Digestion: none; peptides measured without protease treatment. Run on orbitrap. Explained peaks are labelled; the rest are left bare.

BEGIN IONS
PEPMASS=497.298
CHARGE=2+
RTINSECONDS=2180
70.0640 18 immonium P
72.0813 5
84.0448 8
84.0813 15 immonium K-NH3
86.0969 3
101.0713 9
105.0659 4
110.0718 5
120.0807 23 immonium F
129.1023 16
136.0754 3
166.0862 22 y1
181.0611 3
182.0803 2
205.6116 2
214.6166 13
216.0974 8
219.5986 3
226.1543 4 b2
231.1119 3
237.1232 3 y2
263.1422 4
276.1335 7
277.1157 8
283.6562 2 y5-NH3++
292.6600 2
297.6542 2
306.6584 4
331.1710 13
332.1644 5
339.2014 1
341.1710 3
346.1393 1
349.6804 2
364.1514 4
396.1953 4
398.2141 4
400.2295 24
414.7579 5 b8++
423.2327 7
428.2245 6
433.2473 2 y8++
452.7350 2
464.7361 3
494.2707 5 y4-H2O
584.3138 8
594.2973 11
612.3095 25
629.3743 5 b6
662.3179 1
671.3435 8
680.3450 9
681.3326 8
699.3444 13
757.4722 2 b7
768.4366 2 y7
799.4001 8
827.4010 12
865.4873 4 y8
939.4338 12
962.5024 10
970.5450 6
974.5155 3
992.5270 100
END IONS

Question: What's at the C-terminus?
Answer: Phenylalanine, i.e. F.

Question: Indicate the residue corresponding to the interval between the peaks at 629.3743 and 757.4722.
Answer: The spacing comes out at 128.0979. That corresponds to lysine (K), residue mass 128.0950.

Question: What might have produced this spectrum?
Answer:
* KPKGAFKAF, near certain

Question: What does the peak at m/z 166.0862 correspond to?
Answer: You are looking at y1 at m/z 166.0862, which corresponds to the last residue (F), charge 1+.